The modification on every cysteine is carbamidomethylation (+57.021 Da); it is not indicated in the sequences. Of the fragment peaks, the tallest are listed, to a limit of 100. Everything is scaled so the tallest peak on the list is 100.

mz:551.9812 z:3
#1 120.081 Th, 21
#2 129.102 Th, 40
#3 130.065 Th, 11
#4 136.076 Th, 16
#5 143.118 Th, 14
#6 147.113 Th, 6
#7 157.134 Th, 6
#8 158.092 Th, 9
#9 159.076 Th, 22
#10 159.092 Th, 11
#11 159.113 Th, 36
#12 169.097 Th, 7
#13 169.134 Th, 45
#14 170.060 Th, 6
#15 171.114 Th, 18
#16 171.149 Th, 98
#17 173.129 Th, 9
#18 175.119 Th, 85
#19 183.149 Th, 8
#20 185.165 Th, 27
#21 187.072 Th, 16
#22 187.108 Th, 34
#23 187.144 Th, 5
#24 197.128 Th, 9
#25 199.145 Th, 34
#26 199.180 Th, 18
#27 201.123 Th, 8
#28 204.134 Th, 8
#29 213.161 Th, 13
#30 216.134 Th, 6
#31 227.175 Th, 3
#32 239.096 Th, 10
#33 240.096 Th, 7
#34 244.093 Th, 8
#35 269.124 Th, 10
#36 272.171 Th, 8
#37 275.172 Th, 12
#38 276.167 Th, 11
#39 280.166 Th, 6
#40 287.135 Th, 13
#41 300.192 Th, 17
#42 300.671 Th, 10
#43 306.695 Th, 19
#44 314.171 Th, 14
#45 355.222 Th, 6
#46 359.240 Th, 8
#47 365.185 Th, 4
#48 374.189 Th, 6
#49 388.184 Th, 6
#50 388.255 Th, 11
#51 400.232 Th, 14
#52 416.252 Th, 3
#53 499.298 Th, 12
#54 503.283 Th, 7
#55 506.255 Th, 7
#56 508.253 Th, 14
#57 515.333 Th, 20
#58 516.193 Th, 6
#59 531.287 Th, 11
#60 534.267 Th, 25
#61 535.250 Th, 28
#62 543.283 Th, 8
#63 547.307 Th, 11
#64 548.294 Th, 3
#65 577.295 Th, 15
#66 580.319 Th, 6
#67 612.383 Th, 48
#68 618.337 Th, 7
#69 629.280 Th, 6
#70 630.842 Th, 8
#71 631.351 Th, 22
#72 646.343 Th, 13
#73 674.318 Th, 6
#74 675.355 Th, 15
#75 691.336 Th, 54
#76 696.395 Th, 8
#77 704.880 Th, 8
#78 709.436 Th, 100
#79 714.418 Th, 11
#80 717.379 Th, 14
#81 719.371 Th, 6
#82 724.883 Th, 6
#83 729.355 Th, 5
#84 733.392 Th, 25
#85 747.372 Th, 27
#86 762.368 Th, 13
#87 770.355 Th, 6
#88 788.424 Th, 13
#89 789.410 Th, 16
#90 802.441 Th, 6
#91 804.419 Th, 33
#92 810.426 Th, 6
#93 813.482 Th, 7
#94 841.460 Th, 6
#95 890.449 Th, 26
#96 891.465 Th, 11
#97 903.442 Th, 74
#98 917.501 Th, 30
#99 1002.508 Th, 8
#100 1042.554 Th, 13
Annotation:
158.092 → y1-NH3
175.119 → y1
199.180 → a2
227.175 → b2
306.695 → y6++
359.240 → y3
515.333 → y5
577.295 → y11-NH3++
612.383 → y6
714.418 → b6
813.482 → b7
841.460 → y8
1042.554 → b9
Candidate peptides:
1. LLRTETVNDPGVIAR	0.99
PTMs: none; Molecular formula: C71H124N22O23; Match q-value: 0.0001; Taxon: Frankia alni; Precursor neutral mass: 1652.922 Da
Probably mixed in: VVDAAEELAGK (2+), giving y1 147.113, b2 199.145, y2 204.134, y3 275.172, b3 314.171, y4 388.255, y6 646.343, y7 717.379, y9 903.442, y10 1002.508

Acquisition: The specimen is from Frankia alni ACN14a. Sample details: strain: ACN14a. Cleaved with trypsin. Analysis was carried out on Q Exactive.